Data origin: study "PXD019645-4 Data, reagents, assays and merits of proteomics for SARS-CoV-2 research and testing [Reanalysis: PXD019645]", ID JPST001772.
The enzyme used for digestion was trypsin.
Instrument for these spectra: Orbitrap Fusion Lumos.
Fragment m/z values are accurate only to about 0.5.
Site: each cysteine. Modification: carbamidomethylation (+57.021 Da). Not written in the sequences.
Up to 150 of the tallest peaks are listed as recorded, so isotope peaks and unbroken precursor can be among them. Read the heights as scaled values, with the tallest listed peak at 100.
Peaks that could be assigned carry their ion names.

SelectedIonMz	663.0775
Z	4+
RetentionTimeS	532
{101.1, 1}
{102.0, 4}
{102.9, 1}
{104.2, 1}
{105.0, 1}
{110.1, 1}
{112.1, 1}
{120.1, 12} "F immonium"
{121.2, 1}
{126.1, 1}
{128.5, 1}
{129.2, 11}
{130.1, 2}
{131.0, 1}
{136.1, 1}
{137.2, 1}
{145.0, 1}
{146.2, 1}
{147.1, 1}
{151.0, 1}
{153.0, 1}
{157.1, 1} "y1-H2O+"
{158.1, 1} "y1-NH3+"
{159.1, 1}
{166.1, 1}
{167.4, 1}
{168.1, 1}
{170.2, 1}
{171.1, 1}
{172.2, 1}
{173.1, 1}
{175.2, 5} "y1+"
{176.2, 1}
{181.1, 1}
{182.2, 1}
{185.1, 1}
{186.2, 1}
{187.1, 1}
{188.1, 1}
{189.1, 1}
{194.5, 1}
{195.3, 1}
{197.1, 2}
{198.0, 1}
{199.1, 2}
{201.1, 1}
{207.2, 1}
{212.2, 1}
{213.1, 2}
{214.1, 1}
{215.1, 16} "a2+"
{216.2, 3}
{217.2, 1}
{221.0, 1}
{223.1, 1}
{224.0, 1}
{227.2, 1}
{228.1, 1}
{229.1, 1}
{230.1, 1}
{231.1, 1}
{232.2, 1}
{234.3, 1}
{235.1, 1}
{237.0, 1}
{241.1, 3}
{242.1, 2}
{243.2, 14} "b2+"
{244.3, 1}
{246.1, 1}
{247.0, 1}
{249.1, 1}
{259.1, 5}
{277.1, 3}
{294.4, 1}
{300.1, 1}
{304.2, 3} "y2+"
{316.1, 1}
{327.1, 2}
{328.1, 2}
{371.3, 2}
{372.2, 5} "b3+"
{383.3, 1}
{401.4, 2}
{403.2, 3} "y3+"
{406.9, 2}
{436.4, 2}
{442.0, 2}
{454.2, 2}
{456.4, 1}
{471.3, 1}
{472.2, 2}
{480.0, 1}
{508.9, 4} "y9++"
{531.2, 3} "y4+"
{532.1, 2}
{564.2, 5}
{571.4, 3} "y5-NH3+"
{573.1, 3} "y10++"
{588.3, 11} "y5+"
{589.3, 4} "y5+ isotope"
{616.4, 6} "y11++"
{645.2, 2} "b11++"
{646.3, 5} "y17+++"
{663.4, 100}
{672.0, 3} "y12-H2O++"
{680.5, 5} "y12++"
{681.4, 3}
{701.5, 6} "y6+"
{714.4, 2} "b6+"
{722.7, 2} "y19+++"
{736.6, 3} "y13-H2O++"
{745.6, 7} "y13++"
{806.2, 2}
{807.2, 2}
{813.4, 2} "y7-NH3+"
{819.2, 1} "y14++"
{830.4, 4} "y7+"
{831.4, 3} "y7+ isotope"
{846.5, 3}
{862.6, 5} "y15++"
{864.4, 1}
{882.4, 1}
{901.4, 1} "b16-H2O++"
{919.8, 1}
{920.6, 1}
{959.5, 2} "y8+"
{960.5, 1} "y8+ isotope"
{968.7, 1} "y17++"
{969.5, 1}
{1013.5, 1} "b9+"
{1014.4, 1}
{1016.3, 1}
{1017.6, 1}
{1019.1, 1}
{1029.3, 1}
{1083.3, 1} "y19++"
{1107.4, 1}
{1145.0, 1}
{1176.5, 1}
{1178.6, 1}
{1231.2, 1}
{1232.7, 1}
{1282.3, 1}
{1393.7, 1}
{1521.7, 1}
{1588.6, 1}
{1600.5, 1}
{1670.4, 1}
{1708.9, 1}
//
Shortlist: {"IEEIKTPDSFEESQGEEIGKVER": "99%"}
Modified residues: none; Elemental formula: C113H181N29O44; Calculated mass: 2648.2817 Da; Mass error: -0.3 ppm; Bond coverage: 19 of 22; Order taken from the database: I1-E2, K5-T6, P7-D8